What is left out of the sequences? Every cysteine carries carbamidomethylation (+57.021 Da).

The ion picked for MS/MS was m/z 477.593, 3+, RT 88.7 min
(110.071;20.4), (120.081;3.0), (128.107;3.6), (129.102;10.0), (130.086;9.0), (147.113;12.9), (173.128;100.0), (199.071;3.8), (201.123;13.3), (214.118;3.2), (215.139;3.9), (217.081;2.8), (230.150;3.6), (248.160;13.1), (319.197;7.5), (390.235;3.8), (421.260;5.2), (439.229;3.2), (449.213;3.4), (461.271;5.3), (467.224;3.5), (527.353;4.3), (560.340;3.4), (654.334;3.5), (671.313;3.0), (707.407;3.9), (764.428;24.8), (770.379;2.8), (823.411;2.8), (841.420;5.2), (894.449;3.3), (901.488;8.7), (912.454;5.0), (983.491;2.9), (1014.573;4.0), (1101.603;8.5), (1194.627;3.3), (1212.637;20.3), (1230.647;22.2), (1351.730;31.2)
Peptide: SLESLHGFVAAATK
Confidence: 99%
Monoisotopic mass: 1429.7565 Da; Bonds covered: 12 of 13; Taxon: Rattus norvegicus; Order not shown by the fragments: S1-L2
Fragment annotation:
(110.071;20.4) = imm H, (120.081;3.0) = imm F, (128.107;3.6) = ?, (129.102;10.0) = y1-H2O, (130.086;9.0) = y1-NH3, (147.113;12.9) = y1, (173.128;100.0) = a2, (199.071;3.8) = internal ES-H2O, (201.123;13.3) = b2, (214.118;3.2) = internal AAA, (215.139;3.9) = ?, (217.081;2.8) = internal ES, (230.150;3.6) = y2-H2O, (248.160;13.1) = y2, (319.197;7.5) = y3, (390.235;3.8) = y4, (421.260;5.2) = ?, (439.229;3.2) = ?, (449.213;3.4) = ?, (461.271;5.3) = y5, (467.224;3.5) = internal ESLH, (527.353;4.3) = ?, (560.340;3.4) = y6, (654.334;3.5) = ?, (671.313;3.0) = ?, (707.407;3.9) = y7, (764.428;24.8) = y8, (770.379;2.8) = ?, (823.411;2.8) = ?, (841.420;5.2) = ?, (894.449;3.3) = ?, (901.488;8.7) = y9, (912.454;5.0) = ?, (983.491;2.9) = ?, (1014.573;4.0) = y10, (1101.603;8.5) = y11, (1194.627;3.3) = ?, (1212.637;20.3) = y12-H2O, (1230.647;22.2) = y12, (1351.730;31.2) = ?

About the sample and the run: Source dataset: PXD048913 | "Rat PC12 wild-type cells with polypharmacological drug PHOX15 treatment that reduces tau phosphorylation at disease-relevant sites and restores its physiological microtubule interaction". The sample comes from Rattus norvegicus. The sample was digested using trypsin. The instrument in this experiment was Q Exactive.